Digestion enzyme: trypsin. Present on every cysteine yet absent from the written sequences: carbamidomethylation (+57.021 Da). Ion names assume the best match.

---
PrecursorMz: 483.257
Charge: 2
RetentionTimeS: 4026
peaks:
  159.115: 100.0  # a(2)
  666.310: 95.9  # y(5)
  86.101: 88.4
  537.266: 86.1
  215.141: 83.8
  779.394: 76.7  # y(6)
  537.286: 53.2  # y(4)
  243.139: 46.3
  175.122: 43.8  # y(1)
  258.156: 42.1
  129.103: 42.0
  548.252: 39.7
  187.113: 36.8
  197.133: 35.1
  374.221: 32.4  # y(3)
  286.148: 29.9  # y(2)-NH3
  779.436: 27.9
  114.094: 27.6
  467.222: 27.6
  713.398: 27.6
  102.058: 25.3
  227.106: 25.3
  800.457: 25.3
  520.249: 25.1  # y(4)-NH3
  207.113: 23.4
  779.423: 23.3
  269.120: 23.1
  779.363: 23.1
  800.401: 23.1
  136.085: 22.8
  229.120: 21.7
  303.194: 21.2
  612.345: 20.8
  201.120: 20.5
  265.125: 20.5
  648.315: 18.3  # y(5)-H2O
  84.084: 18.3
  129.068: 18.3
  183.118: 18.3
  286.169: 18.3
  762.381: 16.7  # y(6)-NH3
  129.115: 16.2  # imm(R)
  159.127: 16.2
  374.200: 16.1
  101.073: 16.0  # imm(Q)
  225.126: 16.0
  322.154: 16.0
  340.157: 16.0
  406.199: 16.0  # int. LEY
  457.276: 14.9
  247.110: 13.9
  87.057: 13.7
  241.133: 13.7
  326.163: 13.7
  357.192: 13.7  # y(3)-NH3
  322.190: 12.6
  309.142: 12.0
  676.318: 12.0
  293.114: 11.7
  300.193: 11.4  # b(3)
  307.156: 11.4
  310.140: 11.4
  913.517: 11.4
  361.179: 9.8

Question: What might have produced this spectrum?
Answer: SVLEYAQR
ID confidence: probable, 95%

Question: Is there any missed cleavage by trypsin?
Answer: None were missed.

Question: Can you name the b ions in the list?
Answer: b3.